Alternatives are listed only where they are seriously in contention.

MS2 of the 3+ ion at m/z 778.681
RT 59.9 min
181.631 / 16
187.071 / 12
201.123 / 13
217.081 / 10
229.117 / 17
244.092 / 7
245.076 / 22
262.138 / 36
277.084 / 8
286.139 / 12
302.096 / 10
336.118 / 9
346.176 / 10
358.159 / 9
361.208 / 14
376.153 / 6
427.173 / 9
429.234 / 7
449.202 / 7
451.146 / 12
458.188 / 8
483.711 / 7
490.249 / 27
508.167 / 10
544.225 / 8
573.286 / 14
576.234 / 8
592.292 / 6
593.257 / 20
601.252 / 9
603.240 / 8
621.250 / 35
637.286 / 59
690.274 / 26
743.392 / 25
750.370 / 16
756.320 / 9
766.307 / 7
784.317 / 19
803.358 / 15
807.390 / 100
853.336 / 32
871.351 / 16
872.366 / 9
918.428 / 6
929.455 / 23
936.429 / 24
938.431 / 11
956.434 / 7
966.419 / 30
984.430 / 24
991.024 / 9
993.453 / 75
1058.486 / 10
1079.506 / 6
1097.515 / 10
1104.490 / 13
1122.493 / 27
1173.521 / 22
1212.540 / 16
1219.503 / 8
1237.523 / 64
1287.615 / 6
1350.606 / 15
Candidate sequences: {"YGDDGIYSIIDEGEGIM[Oxidation]EVDK": "99%"}
Formula: C100H152N22O40S
Monoisotopic mass: 2333.0257 Da
Intensity explained: 85%
Cleavages seen: 17 of 20
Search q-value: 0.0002
Protein match: Carboxypeptidase S (CPS1, P27614)
Protein positions: 258-278
Taxon: Saccharomyces cerevisiae
Order not fixed by the main ion series: Y1-D3, D20-K21
Matched peaks:
181.631 / 16 [?]
187.071 / 12 [int EG]
201.123 / 13 [int SI]
217.081 / 10 [int DE-CO]
229.117 / 17 [int ID]
244.092 / 7 [int GEG]
245.076 / 22 [int DE]
262.138 / 36 [y2]
277.084 / 8 [int M[Oxidation]E]
286.139 / 12 [int DGI]
302.096 / 10 [int DEG]
336.118 / 9 [b3]
346.176 / 10 [?]
358.159 / 9 [int IDE]
361.208 / 14 [y3]
376.153 / 6 [int M[Oxidation]EV]
427.173 / 9 [?]
429.234 / 7 [int SIID]
449.202 / 7 [int DGIY]
451.146 / 12 [b4]
458.188 / 8 [?]
483.711 / 7 [?]
490.249 / 27 [y4]
508.167 / 10 [b5]
544.225 / 8 [?]
573.286 / 14 [y5-CH4SO]
576.234 / 8 [?]
592.292 / 6 [?]
593.257 / 20 [a6]
601.252 / 9 [?]
603.240 / 8 [b6-H2O]
621.250 / 35 [b6]
637.286 / 59 [y5]
690.274 / 26 [?]
743.392 / 25 [y7-CH4SO]
750.370 / 16 [y6]
756.320 / 9 [a7]
766.307 / 7 [b7-H2O]
784.317 / 19 [b7]
803.358 / 15 [?]
807.390 / 100 [y7]
853.336 / 32 [b8-H2O]
871.351 / 16 [b8]
872.366 / 9 [?]
918.428 / 6 [y8-H2O]
929.455 / 23 [y9-CH4SO]
936.429 / 24 [y8]
938.431 / 11 [?]
956.434 / 7 [a9]
966.419 / 30 [b9-H2O]
984.430 / 24 [b9]
991.024 / 9 [?]
993.453 / 75 [y9]
1058.486 / 10 [?]
1079.506 / 6 [b10-H2O]
1097.515 / 10 [b10]
1104.490 / 13 [y10-H2O]
1122.493 / 27 [y10]
1173.521 / 22 [y11-CH4SO]
1212.540 / 16 [b11]
1219.503 / 8 [y11-H2O]
1237.523 / 64 [y11]
1287.615 / 6 [?]
1350.606 / 15 [y12]

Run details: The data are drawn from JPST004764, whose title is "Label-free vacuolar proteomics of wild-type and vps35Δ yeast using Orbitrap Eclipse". Biological source: Saccharomyces cerevisiae. Experimental condition: strain: BY4741; material: isolated vacuoles; genotype: wild type; time: stationary phase. Digestion was done with trypsin. Precursors were fragmented using HCD; instrument: Orbitrap Eclipse.